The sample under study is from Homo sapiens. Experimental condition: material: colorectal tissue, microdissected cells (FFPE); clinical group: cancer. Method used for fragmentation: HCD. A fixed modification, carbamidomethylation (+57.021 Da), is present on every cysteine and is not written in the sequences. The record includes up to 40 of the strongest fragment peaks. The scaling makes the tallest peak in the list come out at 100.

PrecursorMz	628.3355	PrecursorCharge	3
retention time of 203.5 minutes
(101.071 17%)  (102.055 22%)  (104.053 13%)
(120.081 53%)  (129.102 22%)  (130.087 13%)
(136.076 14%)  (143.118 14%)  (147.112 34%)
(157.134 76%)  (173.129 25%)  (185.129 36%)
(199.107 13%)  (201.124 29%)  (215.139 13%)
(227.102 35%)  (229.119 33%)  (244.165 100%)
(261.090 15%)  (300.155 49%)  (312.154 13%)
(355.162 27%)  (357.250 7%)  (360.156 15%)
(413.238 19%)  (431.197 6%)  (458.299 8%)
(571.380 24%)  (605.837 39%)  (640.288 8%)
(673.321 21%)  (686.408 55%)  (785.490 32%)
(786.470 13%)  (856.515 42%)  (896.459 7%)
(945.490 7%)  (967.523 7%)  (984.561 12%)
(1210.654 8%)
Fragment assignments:
y1 +K 147.11
y2 +P 244.17
y3 +L 357.25
y4 +T 458.30
y5 +L 571.38
y6 +D 686.41
y8 +AV 856.52
y9 +Q 984.56
y11 +PE 1210.65
y11++ 605.84
b2 +AL 185.13
b3 +D 300.16
b4 +L 413.24
b6 +ME 673.32
y1-H2O 129.10
y1-NH3 130.09
a2 157.13
int. EP-CO 199.11
int. LD-CO 201.12
int. LT 215.14
int. EP 227.10
int. LD 229.12
int. ME 261.09
int. PEQ 355.16
int. DLM 360.16
int. PEQAVD 640.29
Imm-Q 101.07
Imm-E 102.06
Imm-M 104.05
Possible identities:
1) ALDLMEPEQAVDLTLPK, 99%
PTMs: none
Monoisotopic mass: 1881.9758 Da
Mass error: +4.7 ppm
Backbone bonds with an ion: 12 of 16
Observed mass: 1881.985 Da
Residues whose order the peaks leave open: A1-L2, M5-E6, P7-E8, A10-V11